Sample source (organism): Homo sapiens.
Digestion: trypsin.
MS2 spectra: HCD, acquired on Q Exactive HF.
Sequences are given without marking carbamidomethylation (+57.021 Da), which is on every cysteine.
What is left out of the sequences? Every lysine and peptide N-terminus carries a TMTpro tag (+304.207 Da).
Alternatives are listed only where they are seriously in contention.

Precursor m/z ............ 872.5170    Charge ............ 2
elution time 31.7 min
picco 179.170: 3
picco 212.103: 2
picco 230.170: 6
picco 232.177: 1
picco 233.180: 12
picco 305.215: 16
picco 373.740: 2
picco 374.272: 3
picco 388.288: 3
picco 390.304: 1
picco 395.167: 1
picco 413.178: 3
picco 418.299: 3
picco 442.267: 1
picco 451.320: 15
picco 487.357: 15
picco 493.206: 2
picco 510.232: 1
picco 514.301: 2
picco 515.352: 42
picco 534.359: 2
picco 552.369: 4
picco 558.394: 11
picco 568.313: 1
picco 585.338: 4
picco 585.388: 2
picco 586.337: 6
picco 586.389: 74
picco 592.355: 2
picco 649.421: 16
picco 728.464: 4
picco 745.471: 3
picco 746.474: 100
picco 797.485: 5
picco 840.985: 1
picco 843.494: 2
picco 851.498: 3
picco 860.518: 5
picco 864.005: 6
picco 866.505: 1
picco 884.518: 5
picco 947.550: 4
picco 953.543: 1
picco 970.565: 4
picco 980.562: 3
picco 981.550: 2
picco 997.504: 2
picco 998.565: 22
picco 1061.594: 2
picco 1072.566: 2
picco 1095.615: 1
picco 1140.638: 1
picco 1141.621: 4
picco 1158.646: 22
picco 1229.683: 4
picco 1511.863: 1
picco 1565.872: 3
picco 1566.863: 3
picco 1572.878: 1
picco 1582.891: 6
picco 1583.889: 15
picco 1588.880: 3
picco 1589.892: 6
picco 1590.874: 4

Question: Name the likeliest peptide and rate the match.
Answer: PLAPNSNPPTK (almost certain)

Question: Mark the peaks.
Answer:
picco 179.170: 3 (unknown)
picco 212.103: 2 (internal PN)
picco 230.170: 6 (unknown)
picco 232.177: 1 (unknown)
picco 233.180: 12 (unknown)
picco 305.215: 16 (whole tag)
picco 373.740: 2 (unknown)
picco 374.272: 3 (a1)
picco 388.288: 3 (unknown)
picco 390.304: 1 (unknown)
picco 395.167: 1 (unknown)
picco 413.178: 3 (internal PNSN)
picco 418.299: 3 (unknown)
picco 442.267: 1 (unknown)
picco 451.320: 15 (y1)
picco 487.357: 15 (a2)
picco 493.206: 2 (unknown)
picco 510.232: 1 (internal PNSNP)
picco 514.301: 2 (unknown)
picco 515.352: 42 (b2)
picco 534.359: 2 (y2-H2O)
picco 552.369: 4 (y2)
picco 558.394: 11 (a3)
picco 568.313: 1 (unknown)
picco 585.338: 4 (unknown)
picco 585.388: 2 (unknown)
picco 586.337: 6 (unknown)
picco 586.389: 74 (b3)
picco 592.355: 2 (unknown)
picco 649.421: 16 (y3)
picco 728.464: 4 (y4-H2O)
picco 745.471: 3 (unknown)
picco 746.474: 100 (y4)
picco 797.485: 5 (b5)
picco 840.985: 1 (unknown)
picco 843.494: 2 (y5-NH3)
picco 851.498: 3 (unknown)
picco 860.518: 5 (y5)
picco 864.005: 6 (precursor-NH3^2)
picco 866.505: 1 (b6-H2O)
picco 884.518: 5 (b6)
picco 947.550: 4 (y6)
picco 953.543: 1 (unknown)
picco 970.565: 4 (a7)
picco 980.562: 3 (unknown)
picco 981.550: 2 (unknown)
picco 997.504: 2 (unknown)
picco 998.565: 22 (b7)
picco 1061.594: 2 (y7)
picco 1072.566: 2 (unknown)
picco 1095.615: 1 (b8)
picco 1140.638: 1 (y8-H2O)
picco 1141.621: 4 (y8-NH3)
picco 1158.646: 22 (y8)
picco 1229.683: 4 (y9)
picco 1511.863: 1 (unknown)
picco 1565.872: 3 (unknown)
picco 1566.863: 3 (unknown)
picco 1572.878: 1 (unknown)
picco 1582.891: 6 (unknown)
picco 1583.889: 15 (unknown)
picco 1588.880: 3 (unknown)
picco 1589.892: 6 (unknown)
picco 1590.874: 4 (unknown)

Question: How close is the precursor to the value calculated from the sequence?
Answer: The computed m/z is 872.5161; the error is therefore +1.1 ppm.

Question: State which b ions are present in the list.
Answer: b2, b3, b5, b6, b7 and b8.

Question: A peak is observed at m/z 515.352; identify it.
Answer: The signal at m/z 515.352 corresponds to b2, namely the first 2 residues (PL), charge 1+.

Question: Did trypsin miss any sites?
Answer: Count: 0.